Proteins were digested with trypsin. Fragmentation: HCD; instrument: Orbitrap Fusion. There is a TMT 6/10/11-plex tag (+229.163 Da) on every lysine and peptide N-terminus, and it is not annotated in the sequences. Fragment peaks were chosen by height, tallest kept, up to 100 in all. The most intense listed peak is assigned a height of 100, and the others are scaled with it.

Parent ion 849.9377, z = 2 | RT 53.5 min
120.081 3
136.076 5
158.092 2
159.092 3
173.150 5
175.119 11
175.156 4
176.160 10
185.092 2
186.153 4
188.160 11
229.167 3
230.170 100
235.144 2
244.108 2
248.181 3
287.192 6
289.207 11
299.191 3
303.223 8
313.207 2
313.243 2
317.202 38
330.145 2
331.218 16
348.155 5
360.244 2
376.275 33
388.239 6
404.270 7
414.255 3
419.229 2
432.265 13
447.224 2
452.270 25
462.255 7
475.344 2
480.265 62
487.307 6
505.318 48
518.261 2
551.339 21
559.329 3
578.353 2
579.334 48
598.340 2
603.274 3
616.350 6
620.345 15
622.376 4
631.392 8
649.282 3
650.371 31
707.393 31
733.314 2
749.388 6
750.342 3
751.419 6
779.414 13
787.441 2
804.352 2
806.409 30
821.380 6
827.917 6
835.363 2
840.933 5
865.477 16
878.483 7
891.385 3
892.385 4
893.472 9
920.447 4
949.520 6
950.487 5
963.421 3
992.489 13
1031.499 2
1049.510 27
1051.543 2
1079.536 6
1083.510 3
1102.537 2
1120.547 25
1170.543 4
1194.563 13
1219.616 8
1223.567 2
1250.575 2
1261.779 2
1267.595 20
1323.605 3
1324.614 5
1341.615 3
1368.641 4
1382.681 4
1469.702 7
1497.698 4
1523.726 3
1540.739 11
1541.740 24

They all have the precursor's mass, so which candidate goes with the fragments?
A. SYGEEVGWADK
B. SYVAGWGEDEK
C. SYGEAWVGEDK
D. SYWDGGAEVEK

Choice B, SYVAGWGEDEK.

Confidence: 99%
Fragment ions:
* 230.17 = intact tag
* 480.27 = b(2)
* 579.33 = b(3)
* 505.32 = y(2)
* 317.20 = b(1)
* 376.28 = y(1)
* 650.37 = b(4)
* 707.39 = b(5)
* 806.41 = y(5)
* 1049.51 = y(7)
* 1120.55 = y(8)
* 452.27 = a(2)
* 551.34 = a(3)
* 865.48 = a(6)
* 620.35 = y(3)
* 1194.56 = b(9)
* 992.49 = y(6)
* 289.21 = a(1)
* 893.47 = b(6)
* 1219.62 = y(9)
* 462.26 = b(2)-H2O
* 749.39 = y(4)
* 1079.54 = b(8)
* 487.31 = y(2)-H2O
* 136.08 = immonium Y
* 1324.61 = b(10) M+1
* 950.49 = b(7)
* 840.93 = parent-H2O²⁺
* 622.38 = a(4)
* 1382.68 = y(10)
* 159.09 = immonium W
* 1323.61 = b(10)
* 1051.54 = a(8)
* 1102.54 = y(8)-H2O
* 1031.50 = y(7)-H2O
* 244.11 = GW internal